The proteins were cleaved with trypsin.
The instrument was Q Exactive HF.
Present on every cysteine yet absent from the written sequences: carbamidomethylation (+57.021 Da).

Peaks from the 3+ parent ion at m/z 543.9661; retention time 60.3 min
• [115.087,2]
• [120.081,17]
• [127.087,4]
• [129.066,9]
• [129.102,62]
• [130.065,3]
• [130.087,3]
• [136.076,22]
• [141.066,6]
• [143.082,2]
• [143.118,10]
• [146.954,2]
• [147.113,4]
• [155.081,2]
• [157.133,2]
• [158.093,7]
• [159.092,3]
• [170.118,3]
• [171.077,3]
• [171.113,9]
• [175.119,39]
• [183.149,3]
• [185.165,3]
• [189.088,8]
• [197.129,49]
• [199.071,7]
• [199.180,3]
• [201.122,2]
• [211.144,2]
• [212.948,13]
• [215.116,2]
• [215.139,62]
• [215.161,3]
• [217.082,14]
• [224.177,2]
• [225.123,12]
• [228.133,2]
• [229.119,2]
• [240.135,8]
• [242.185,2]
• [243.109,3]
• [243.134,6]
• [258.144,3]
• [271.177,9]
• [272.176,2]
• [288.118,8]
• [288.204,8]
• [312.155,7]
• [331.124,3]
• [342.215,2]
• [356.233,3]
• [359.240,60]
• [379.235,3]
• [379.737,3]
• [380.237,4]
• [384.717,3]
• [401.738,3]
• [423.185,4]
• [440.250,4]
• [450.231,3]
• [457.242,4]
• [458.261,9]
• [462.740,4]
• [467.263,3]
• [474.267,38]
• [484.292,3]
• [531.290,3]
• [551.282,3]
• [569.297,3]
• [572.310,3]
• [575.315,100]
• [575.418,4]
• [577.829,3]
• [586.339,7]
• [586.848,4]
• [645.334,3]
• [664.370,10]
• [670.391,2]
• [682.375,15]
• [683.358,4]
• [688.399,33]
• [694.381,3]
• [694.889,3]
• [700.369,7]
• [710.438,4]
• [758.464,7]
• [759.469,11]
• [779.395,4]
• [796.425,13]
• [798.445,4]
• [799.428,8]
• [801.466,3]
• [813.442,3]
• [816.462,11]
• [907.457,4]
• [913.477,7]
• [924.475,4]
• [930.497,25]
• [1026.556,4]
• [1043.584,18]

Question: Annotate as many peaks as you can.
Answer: 158.093: y1-NH3; 175.119: y1; 189.088: int SE-CO; 199.071: int SE-H2O; 201.122: int LS; 215.116: int NQ-CO; 215.139: a2; 217.082: int SE; 225.123: b2-H2O; 228.133: int LN; 240.135: int EK-H2O; 242.185: int KL; 243.109: int NQ; 243.134: b2; 258.144: int EK; 271.177: y2-NH3; 288.118: int TDA; 288.204: y2; 312.155: b3-H2O; 342.215: y3-NH3; 359.240: y3; 457.242: y4-NH3; 458.261: int LSEK; 462.740: b8-H2O^2; 474.267: y4; 569.297: b5-H2O; 575.315: y5; 577.829: y10-NH3^2; 586.339: y10^2; 670.391: y6-H2O; 682.375: b6-H2O; 683.358: b6-NH3; 688.399: y6; 694.381: y12^2; 694.889: y12^2 13C; 796.425: b7-H2O; 798.445: y7-H2O; 799.428: y7-NH3; 816.462: y7; 913.477: y8-NH3; 924.475: b8-H2O; 930.497: y8; 1026.556: y9-NH3; 1043.584: y9

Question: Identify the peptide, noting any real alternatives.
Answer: ELSEKLNQLTDAIR, probability 99%

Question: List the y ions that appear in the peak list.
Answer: y1, y2, y3, y4, y5, y6, y7, y8, y9, y10 and y12.

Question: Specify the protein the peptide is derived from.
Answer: Short-chain collagen C4-like (DPMN_161509, A0A9D4ENL0), residues 72 to 85 (not unique: other genes encoding it, 1).